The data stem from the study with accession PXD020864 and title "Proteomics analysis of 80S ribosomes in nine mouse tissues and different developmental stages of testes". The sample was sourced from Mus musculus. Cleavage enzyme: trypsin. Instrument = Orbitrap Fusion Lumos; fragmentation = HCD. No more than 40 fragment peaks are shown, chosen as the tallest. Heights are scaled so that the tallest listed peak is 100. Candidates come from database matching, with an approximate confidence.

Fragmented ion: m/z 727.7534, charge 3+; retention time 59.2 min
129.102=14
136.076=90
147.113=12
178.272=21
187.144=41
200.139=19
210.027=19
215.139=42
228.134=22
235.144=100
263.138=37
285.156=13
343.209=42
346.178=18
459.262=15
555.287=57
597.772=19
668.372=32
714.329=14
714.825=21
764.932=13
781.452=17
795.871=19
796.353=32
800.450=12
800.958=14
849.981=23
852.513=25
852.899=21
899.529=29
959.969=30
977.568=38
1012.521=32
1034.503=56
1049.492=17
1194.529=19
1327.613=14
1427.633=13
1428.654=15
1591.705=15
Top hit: NLGVVVAPHALRLPEEPITR [fairly confident]
PTMs: none | Error: -2.1 ppm | Intensity explained: 26% | Cleavages seen: 6 of 19 | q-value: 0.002 | Protein match: Large ribosomal subunit protein bL9m (Mrpl9, Q99N94) | Location: 193-212 | Protein's organism: Mus musculus | Order not shown by the fragments: N1-L2, P8-R20
Fragment matches: 200.139 = a2+, 228.134 = b2+, 235.144 = y4-NH3++, 285.156 = b3+, 764.932 = y13++, 800.450 = y14++, 800.958 = y14++ M+1, 849.981 = y15++, 899.529 = y16++, 977.568 = y18++